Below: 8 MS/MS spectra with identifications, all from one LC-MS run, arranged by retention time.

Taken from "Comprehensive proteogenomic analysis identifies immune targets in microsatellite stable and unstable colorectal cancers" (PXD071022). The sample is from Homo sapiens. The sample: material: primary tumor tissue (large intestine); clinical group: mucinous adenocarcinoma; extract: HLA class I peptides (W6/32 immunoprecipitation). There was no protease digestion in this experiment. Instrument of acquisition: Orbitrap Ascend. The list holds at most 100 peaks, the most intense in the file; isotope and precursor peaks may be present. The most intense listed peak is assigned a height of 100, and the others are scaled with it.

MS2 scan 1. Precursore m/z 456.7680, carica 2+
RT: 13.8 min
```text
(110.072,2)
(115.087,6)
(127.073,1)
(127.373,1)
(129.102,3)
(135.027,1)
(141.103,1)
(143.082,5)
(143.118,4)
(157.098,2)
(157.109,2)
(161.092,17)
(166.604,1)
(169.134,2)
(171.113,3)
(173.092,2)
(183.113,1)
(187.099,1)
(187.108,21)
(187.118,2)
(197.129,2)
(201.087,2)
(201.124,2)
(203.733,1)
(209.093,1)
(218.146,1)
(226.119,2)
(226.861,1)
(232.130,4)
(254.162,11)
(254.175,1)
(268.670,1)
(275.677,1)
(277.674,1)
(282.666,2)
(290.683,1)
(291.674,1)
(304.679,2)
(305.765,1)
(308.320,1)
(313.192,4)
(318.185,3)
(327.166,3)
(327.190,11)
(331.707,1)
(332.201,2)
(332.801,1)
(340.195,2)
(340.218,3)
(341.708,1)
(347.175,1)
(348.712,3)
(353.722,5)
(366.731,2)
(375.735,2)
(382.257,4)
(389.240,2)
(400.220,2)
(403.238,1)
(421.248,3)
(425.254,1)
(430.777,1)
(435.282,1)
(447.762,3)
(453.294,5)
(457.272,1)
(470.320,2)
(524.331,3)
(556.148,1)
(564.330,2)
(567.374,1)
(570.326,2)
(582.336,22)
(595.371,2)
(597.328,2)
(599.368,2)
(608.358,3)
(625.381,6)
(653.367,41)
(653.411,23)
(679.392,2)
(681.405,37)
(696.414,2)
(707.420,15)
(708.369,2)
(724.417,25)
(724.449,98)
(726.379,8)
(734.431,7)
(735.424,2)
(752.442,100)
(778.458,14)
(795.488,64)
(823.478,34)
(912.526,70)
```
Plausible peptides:
* RPKAEVAAA, 0.99
Mass error: +2.8 ppm
Peak annotations:
m/z 143.082: y2-H2O
m/z 161.092: y2
m/z 218.146: b4-H2O++
m/z 232.130: y3
m/z 254.162: b2
m/z 282.666: b5-H2O++
m/z 291.674: b5++
m/z 332.201: b6-H2O++
m/z 382.257: b3
m/z 403.238: b8-H2O++
m/z 435.282: b4-H2O
m/z 447.762: p-H2O++
m/z 453.294: b4
m/z 564.330: b5-H2O
m/z 582.336: b5
m/z 653.411: a6
m/z 681.405: b6
m/z 724.449: a7
m/z 734.431: b7-H2O
m/z 752.442: b7
m/z 795.488: a8
m/z 823.478: b8
m/z 912.526: p

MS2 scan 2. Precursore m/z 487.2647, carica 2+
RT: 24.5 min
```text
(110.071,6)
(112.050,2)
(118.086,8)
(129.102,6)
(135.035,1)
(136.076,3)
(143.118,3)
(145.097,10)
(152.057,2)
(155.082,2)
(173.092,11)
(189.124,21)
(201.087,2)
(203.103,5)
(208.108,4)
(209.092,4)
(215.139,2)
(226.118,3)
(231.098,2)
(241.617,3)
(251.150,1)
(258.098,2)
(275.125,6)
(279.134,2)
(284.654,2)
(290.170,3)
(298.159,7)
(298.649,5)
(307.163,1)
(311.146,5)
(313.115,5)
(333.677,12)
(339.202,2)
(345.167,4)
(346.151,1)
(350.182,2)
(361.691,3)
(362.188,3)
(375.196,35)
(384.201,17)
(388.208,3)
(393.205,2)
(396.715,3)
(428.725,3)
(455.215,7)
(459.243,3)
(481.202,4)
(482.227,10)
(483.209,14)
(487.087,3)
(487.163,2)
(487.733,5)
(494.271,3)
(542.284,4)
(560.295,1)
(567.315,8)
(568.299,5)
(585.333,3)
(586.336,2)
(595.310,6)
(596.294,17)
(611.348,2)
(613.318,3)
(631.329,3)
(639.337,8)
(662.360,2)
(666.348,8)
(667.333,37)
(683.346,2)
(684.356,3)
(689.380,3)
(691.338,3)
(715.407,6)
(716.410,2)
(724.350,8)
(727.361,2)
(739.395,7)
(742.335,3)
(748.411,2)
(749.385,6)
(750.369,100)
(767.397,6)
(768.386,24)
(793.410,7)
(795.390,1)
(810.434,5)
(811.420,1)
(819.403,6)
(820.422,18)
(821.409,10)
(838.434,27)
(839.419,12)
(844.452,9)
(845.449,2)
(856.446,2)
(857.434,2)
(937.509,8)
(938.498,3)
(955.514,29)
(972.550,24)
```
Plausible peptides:
* QPHHLATAV, 0.99
Mass error: +0.8 ppm
Peak annotations:
m/z 110.071: immonium H
m/z 118.086: y1
m/z 189.124: y2
m/z 208.108: b2-H2O
m/z 209.092: b2-NH3
m/z 226.118: b2
m/z 241.617: b4-H2O++
m/z 290.170: y3
m/z 298.159: b5-H2O++
m/z 298.649: b5-NH3++
m/z 307.163: b5++
m/z 333.677: b6-H2O++
m/z 345.167: b3-H2O
m/z 346.151: b3-NH3
m/z 384.201: b7-H2O++
m/z 388.208: HHL internal
m/z 393.205: b7++
m/z 428.725: b8++
m/z 459.243: HHLA internal
m/z 482.227: b4-H2O
m/z 483.209: b4-NH3
m/z 595.310: b5-H2O
m/z 596.294: b5-NH3
m/z 611.348: y6
m/z 613.318: b5
m/z 666.348: b6-H2O
m/z 667.333: b6-NH3
m/z 684.356: b6
m/z 748.411: y7
m/z 767.397: b7-H2O
m/z 768.386: b7-NH3
m/z 838.434: b8-H2O
m/z 839.419: b8-NH3
m/z 856.446: b8

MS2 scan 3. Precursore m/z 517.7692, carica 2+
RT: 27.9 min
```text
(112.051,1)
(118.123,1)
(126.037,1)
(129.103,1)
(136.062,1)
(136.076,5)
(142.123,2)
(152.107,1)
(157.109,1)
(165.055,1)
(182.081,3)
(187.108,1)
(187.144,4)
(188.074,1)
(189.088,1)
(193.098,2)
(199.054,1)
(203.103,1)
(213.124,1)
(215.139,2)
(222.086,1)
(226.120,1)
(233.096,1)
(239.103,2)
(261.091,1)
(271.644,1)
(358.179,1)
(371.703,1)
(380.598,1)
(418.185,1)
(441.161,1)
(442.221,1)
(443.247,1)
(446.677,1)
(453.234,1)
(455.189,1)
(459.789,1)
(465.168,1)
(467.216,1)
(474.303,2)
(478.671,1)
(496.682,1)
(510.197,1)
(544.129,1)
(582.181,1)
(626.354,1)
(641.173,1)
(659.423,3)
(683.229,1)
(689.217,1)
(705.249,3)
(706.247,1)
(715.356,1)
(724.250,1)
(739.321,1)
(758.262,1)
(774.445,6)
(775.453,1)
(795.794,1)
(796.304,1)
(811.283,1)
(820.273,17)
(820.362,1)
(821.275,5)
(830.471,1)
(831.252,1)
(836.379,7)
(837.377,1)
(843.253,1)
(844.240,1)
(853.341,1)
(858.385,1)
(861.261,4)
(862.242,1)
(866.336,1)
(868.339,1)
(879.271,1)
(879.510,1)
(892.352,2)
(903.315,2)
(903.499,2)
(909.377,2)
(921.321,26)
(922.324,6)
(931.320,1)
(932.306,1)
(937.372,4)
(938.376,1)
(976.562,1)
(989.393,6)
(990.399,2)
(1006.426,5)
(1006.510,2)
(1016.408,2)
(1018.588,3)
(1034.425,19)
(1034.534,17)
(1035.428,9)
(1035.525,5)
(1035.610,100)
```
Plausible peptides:
* MEDGKSRLV, 0.90
Mass error: +1.2 ppm
Peak annotations:
m/z 233.096: a2
m/z 261.091: b2
m/z 443.247: y8-H2O++
m/z 474.303: y4
m/z 659.423: y6
m/z 774.445: y7
m/z 775.453: y7 13C
m/z 903.499: y8
m/z 1034.534: p

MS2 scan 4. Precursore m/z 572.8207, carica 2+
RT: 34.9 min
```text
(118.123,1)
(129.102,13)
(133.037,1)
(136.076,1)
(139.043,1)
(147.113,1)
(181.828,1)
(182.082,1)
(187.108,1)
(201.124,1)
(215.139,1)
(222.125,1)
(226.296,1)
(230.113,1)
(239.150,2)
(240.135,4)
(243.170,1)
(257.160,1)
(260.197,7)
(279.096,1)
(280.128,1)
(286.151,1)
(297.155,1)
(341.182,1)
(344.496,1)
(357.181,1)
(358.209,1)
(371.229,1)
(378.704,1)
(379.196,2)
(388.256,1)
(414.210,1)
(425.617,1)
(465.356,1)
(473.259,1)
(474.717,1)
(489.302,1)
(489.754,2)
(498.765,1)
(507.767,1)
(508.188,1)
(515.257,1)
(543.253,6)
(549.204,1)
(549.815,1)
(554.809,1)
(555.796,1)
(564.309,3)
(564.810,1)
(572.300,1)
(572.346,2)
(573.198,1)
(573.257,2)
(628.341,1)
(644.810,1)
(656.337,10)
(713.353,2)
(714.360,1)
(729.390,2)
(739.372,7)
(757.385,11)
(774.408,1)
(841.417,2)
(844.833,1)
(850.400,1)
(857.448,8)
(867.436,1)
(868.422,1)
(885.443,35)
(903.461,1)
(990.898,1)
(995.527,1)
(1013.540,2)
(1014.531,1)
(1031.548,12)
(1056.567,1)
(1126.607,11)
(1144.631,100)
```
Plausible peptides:
* REQELTQKI, 0.99
Mass error: +1.8 ppm
Peak annotations:
m/z 243.170: y2-NH3
m/z 260.197: y2
m/z 286.151: b2
m/z 358.209: TQK internal
m/z 371.229: y3-NH3
m/z 379.196: b6++
m/z 388.256: y3
m/z 414.210: b3
m/z 489.302: y4
m/z 498.765: b8-NH3++
m/z 515.257: a4
m/z 543.253: b4
m/z 564.309: p-NH3++
m/z 564.810: p-NH3++ 13C
m/z 628.341: a5
m/z 656.337: b5
m/z 729.390: a6
m/z 739.372: b6-H2O
m/z 757.385: b6
m/z 857.448: a7
m/z 867.436: b7-H2O
m/z 868.422: b7-NH3
m/z 885.443: b7
m/z 995.527: b8-H2O
m/z 1013.540: b8
m/z 1144.631: p

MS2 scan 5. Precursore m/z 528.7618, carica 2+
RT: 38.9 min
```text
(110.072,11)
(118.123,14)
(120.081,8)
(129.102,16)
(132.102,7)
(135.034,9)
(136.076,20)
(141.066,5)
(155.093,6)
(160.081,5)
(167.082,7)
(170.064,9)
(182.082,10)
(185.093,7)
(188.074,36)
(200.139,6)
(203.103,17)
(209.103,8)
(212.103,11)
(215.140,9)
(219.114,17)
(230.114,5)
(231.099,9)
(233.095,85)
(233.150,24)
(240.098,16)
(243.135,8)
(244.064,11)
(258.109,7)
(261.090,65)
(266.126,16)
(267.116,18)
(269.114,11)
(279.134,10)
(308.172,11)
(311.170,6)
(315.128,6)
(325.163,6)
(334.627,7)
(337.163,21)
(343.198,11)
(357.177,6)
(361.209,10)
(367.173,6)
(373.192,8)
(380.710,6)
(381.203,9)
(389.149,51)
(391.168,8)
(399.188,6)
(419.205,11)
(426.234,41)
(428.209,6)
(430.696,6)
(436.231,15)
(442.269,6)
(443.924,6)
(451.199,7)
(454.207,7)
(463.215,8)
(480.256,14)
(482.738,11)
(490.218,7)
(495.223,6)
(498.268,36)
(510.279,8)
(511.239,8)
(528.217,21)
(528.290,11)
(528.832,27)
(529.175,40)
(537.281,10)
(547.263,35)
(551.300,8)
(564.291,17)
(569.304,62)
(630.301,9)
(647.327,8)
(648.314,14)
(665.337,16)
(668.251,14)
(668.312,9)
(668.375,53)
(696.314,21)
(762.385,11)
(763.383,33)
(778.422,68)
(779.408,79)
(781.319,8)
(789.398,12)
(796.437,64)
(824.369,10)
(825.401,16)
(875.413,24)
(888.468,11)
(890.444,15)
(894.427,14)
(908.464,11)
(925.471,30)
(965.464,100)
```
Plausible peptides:
* MEQVAHQTI, 0.99
Mass error: +2.0 ppm
Peak annotations:
m/z 110.072: immonium H
m/z 132.102: y1
m/z 209.103: AH internal
m/z 212.103: QT-H2O internal
m/z 215.140: y2-H2O
m/z 230.114: QT internal
m/z 233.095: a2
m/z 233.150: y2
m/z 240.098: EQ-H2O internal
m/z 258.109: EQ internal
m/z 261.090: b2
m/z 266.126: HQ internal
m/z 308.172: VAH internal
m/z 337.163: AHQ internal
m/z 343.198: y3-H2O
m/z 357.177: EQV internal
m/z 361.209: y3
m/z 367.173: HQT internal
m/z 389.149: b3
m/z 436.231: QVAH internal
m/z 454.207: b8-H2O++
m/z 463.215: b8++
m/z 480.256: y4-H2O
m/z 498.268: y4
m/z 551.300: y5-H2O
m/z 569.304: y5
m/z 668.375: y6
m/z 696.314: b6
m/z 778.422: y7-H2O
m/z 779.408: y7-NH3
m/z 796.437: y7
m/z 824.369: b7
m/z 925.471: y8

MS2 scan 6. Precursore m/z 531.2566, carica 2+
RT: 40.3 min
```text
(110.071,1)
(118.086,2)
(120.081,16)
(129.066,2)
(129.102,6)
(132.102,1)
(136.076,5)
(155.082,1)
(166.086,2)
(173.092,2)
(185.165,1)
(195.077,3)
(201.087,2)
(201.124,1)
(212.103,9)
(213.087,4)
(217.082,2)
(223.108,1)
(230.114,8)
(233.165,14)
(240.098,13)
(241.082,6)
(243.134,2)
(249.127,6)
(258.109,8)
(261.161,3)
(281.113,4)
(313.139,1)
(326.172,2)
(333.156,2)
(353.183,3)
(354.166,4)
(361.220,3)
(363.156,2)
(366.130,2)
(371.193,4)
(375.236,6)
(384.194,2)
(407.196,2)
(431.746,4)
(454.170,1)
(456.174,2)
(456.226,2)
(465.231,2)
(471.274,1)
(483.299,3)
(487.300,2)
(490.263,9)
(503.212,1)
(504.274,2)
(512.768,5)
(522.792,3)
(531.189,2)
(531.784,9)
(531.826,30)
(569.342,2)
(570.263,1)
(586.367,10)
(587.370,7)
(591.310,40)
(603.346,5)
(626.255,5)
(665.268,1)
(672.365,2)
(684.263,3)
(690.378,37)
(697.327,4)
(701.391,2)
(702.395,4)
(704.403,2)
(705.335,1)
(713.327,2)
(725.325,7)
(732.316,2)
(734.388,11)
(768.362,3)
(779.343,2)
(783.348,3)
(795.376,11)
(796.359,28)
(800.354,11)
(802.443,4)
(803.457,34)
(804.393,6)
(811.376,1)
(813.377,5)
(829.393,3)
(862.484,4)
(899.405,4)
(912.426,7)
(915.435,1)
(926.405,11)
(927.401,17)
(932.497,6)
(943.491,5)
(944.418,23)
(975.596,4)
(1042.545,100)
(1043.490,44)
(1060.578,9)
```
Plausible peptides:
* QENDRVAMV, 0.90
Mass error: +1.4 ppm
Peak annotations:
m/z 118.086: y1
m/z 230.114: a2
m/z 240.098: b2-H2O
m/z 241.082: b2-NH3
m/z 249.127: y2
m/z 258.109: b2
m/z 313.139: b5-H2O++
m/z 407.196: b7++
m/z 626.255: b5-NH3
m/z 725.325: b6-NH3
m/z 795.376: b7-H2O
m/z 796.359: b7-NH3
m/z 915.435: y8-H2O
m/z 927.401: b8-NH3
m/z 944.418: b8
Likely also present: QETDVRAQI, charge 2, m/z 530.28; its peaks: y1 132.102, y4 487.300, y5 586.367, y6 701.391, y7 802.443

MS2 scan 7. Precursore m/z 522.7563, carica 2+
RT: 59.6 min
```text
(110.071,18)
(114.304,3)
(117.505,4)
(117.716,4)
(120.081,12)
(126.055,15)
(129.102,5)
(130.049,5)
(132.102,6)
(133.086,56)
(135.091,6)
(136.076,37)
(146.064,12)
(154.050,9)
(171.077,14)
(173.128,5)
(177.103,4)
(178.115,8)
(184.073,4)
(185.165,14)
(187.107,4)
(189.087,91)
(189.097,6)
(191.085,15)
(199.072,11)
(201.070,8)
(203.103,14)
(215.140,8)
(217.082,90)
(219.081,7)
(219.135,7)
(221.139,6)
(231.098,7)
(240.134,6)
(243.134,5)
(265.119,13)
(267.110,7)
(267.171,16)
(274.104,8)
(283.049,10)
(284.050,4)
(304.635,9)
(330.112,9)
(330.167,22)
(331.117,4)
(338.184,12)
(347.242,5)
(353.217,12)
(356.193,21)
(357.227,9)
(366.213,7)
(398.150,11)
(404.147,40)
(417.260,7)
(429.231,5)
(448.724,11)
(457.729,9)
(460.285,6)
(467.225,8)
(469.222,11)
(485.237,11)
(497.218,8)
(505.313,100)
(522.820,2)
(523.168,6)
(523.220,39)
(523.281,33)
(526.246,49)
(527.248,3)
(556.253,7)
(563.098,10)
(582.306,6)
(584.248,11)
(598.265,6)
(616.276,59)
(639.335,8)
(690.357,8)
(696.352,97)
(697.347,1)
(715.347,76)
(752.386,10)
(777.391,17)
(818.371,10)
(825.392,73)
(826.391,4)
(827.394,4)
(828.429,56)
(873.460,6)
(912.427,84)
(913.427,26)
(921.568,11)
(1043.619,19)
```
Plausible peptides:
* SEIVMEHSI, 0.99
Mass error: +2.2 ppm
Peak annotations:
m/z 110.071: immonium H
m/z 132.102: y1
m/z 189.087: a2
m/z 199.072: b2-H2O
m/z 217.082: b2
m/z 219.135: y2
m/z 330.167: b3
m/z 338.184: y3-H2O
m/z 356.193: y3
m/z 398.150: MEH internal
m/z 429.231: b4
m/z 467.225: y4-H2O
m/z 485.237: y4
m/z 497.218: VMEH internal
m/z 598.265: y5-H2O
m/z 616.276: y5
m/z 715.347: y6
m/z 828.429: y7
Likely also present: MSEGLGMRY, charge 2, m/z 522.24; its peaks: b2 219.081, y3 469.222, y4 526.246, y6 696.352, y7 825.392, y8 912.427

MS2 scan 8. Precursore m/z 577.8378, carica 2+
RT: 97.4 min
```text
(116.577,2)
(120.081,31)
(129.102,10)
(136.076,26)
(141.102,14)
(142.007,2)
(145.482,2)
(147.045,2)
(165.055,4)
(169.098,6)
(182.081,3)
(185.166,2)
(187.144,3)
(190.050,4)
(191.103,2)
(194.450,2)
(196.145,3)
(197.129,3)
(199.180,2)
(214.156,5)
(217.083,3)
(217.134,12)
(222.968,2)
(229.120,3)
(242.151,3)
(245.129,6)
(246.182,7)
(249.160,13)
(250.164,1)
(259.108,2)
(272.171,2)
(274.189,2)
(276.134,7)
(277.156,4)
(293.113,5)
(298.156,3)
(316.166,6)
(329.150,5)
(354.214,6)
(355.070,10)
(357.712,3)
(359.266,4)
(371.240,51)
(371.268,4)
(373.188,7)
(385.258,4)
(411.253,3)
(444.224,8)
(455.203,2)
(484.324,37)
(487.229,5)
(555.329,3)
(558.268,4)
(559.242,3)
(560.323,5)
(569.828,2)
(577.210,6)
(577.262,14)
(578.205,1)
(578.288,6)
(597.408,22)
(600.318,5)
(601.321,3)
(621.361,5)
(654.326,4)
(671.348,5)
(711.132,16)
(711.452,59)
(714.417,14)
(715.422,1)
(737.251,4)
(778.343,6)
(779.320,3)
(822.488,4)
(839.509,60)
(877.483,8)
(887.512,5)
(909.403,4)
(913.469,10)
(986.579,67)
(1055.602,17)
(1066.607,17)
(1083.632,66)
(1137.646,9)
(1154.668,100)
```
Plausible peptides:
* APFQNILPRV, 0.99
Mass error: +0.2 ppm
Peak annotations:
m/z 120.081: immonium F
m/z 141.102: a2
m/z 169.098: b2
m/z 217.134: PF-CO internal
m/z 245.129: PF internal
m/z 274.189: y2
m/z 276.134: FQ internal
m/z 298.156: b3-H2O
m/z 316.166: b3
m/z 354.214: y3-NH3
m/z 371.240: y3
m/z 373.188: PFQ internal
m/z 444.224: b4
m/z 484.324: y4
m/z 487.229: PFQN internal
m/z 558.268: b5
m/z 597.408: y5
m/z 600.318: PFQNI internal
m/z 601.321: PFQNI internal 13C
m/z 654.326: b6-NH3
m/z 671.348: b6
m/z 711.452: y6
m/z 822.488: y7-NH3
m/z 839.509: y7
m/z 986.579: y8
m/z 1066.607: y9-NH3
m/z 1083.632: y9
m/z 1154.668: p